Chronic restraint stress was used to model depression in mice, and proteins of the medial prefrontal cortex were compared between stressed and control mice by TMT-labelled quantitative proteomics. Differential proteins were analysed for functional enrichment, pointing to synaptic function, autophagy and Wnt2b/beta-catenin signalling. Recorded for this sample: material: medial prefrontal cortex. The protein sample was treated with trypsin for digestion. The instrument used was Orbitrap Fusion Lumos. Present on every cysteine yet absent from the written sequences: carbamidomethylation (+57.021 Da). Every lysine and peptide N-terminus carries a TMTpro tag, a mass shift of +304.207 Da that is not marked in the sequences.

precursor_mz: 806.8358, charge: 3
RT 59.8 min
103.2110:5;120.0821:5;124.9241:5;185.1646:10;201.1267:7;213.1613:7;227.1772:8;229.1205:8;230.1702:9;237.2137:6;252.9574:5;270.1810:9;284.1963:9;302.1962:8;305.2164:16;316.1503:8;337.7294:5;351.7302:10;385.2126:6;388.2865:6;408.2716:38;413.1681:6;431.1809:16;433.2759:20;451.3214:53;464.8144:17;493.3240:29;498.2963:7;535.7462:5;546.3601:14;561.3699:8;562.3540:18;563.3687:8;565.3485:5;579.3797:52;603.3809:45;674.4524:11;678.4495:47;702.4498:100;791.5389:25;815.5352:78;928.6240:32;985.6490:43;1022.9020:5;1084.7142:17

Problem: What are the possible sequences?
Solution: QIGVLLGVLDSDIIVQK
Posterior probability: 0.99

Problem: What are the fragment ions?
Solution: 451.3214: y1 | 579.3797: y2 | 678.4495: y3 | 791.5389: y4 | 433.2759: b1 | 546.3601: b2 | 603.3809: b3 | 702.4498: b4 | 815.5352: b5 | 928.6240: b6 | 985.6490: b7 | 1084.7142: b8 | 561.3699: y2-H2O | 562.3540: y2-NH3 | 674.4524: a4 | 185.1646: int(VL-CO) | 213.1613: int(VL) | 227.1772: int(LL) | 229.1205: int(LD) | 270.1810: int(IGV) | 284.1963: int(LLG) | 316.1503: int(LDS) | 385.2126: int(GVLD) | 431.1809: int(LDSD) | 305.2164: whole tag

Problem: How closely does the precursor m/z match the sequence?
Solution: +4.2 ppm, based on a calculated m/z of 806.8324.

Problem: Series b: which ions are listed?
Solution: b1, b2, b3, b4, b5, b6, b7 and b8.

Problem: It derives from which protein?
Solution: Dyslexia-associated protein KIAA0319-like protein (Kiaa0319l, Q8K135), residues 813 to 829 (not unique: other genes encoding it, 1).